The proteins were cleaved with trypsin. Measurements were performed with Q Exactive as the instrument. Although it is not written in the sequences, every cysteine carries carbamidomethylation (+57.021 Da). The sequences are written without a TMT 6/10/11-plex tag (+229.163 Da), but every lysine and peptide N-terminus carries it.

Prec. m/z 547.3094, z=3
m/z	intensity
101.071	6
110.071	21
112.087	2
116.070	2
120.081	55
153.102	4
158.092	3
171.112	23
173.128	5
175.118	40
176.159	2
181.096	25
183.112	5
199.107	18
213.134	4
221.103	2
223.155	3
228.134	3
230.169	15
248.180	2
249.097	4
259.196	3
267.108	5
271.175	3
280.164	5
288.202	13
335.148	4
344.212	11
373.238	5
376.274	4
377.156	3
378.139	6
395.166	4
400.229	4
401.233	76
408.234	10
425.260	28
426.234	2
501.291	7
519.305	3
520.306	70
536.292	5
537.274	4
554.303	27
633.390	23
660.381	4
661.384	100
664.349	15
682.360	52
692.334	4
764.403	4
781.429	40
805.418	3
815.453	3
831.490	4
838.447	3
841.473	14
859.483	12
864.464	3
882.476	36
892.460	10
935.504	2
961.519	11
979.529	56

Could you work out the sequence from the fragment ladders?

With m/z 547.3094 and charge 3+, the precursor has a neutral mass of 1638.906 Da.

With water plus a proton (19.018) as the starting point, the y ladder from the C-terminus reads:
y1 175.118: +156.100 = R
y2 288.202: +113.084 = L/I
y3 425.260: +137.058 = H
y4 554.303: +129.043 = E
y5 682.360: +128.057 = Q
y6 781.429: +99.069 = V
y7 882.476: +101.047 = T
y8 979.529: +97.053 = P
From: last y ion; to: whole peptide (MH+); difference: 660.38 = an unassigned stretch

Starting from a proton (1.007), the b series reads from the N-terminus:
b1 344.212: +343.205 = N with the terminal +229.16
b2 401.233: +57.021 = G
b4 661.384: +260.151 = a gap that fits F + L/I (order open)
b6 859.483: +198.099 = a gap that fits P + T (order open)

Partial sequence: NG(260.151 Da)PTVQEHLR. L is written for L/I.

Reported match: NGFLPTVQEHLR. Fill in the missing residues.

- FL: calculated 260.152, observed 260.151
Calculated mass 1638.904 Da; observed 1638.906 Da.

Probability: 99%
Identified fragments:
m/z 175.118: y1
m/z 288.202: y2
m/z 425.260: y3
m/z 213.134: y3++
m/z 554.303: y4
m/z 682.360: y5
m/z 781.429: y6
m/z 882.476: y7
m/z 979.529: y8
m/z 344.212: b1
m/z 401.233: b2
m/z 661.384: b4
m/z 859.483: b6
m/z 158.092: y1-NH3
m/z 271.175: y2-NH3
m/z 408.234: y3-NH3
m/z 536.292: y4-H2O
m/z 537.274: y4-NH3
m/z 664.349: y5-H2O
m/z 764.403: y6-NH3
m/z 864.464: y7-H2O
m/z 961.519: y8-H2O
m/z 841.473: b6-H2O
m/z 373.238: a2
m/z 520.306: a3
m/z 633.390: a4
m/z 831.490: a6
m/z 171.112: int. PT-CO
m/z 181.096: int. PT-H2O
m/z 199.107: int. PT
m/z 228.134: int. VQ
m/z 249.097: int. EH-H2O
m/z 267.108: int. EH
m/z 377.156: int. QEH-H2O
m/z 395.166: int. QEH
m/z 426.234: int. PTVQ
m/z 692.334: int. PTVQEH
m/z 101.071: imm(Q)
m/z 110.071: imm(H)
m/z 112.087: imm(R-NH3)
m/z 120.081: imm(F)
m/z 230.169: cleaved tag